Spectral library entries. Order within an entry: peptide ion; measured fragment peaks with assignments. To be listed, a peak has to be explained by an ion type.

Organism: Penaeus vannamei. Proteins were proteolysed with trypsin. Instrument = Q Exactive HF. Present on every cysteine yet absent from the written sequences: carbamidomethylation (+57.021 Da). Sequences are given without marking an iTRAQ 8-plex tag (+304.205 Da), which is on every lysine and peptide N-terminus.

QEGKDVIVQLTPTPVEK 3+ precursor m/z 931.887
169.133 98 [PV-28 internal], 171.112 102 [TP-28 internal], 197.127 93 [PV internal], 199.107 173 [TP internal], 228.133 75 [VQ internal], 326.170 83 [PVE internal], 388.743 208 [y4(2+)], 433.268 255 [b1], 451.315 567 [y1], 524.270 81 [PTPVE internal]
562.319 122 [b2], 580.359 259 [y2], 583.832 729 [b5(2+)], 633.366 651 [b6(2+)], 689.910 816 [b7(2+)], 739.443 642 [b8(2+)], 776.481 731 [y4], 803.472 999 [b9(2+)], 860.015 413 [b10(2+)], 877.522 106 [y5]
901.535 195 [b11-18(2+)], 910.543 159 [b11(2+)], 956.562 75 [y6-18], 974.579 895 [y6], 1075.630 271 [y7], 1166.642 92 [b5], 1316.750 82 [y9], 1378.798 97 [b7], 1477.865 76 [b8]
Confidence: 0.99

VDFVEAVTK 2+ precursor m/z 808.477
102.055 102 [immonium E], 404.278 907 [b1], 451.315 999 [y1], 519.306 820 [b2], 552.366 382 [y2], 638.391 95 [a3], 651.438 138 [y3], 666.377 355 [b3], 722.483 161 [y4], 737.451 71 [a4]
765.445 306 [b4], 851.518 141 [y5], 894.489 267 [b5], 950.595 100 [y6], 965.526 313 [b6], 1064.596 219 [b7], 1097.656 187 [y7], 1147.646 71 [b8-18], 1165.656 67 [b8], 1212.690 149 [y8]
Confidence: 0.99

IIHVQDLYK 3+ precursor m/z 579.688
101.071 43 [immonium Q], 110.071 999 [immonium H], 136.075 147 [immonium Y], 209.140 43 [HV-28 internal], 223.155 40 [IH-28 internal], 228.134 51 [VQ internal], 237.134 49 [HV internal], 244.093 67 [QD internal], 251.150 61 [IH internal], 305.210 211 [cleaved tag]
334.721 850 [b3(2+)], 343.160 70 [VQD internal], 357.176 42 [QDL internal], 384.256 145 [b4(2+)], 390.299 65 [a1], 418.294 519 [b1], 434.285 37 [y1-17], 448.286 122 [b5(2+)], 451.315 558 [y1], 476.774 30 [y5-18(2+)]
480.218 62 [HVQD internal], 497.285 38 [b6-17(2+)], 503.377 55 [a2], 505.799 616 [b6(2+)], 531.378 804 [b2], 562.346 215 [b7(2+)], 574.015 42 [precursor-17(3+)], 614.379 291 [y2], 640.441 65 [a3], 668.437 246 [b3]
727.462 143 [y3], 767.504 57 [b4], 842.490 162 [y4], 953.527 82 [y5-17], 970.551 113 [y5], 1069.610 44 [y6]
Confidence: 0.99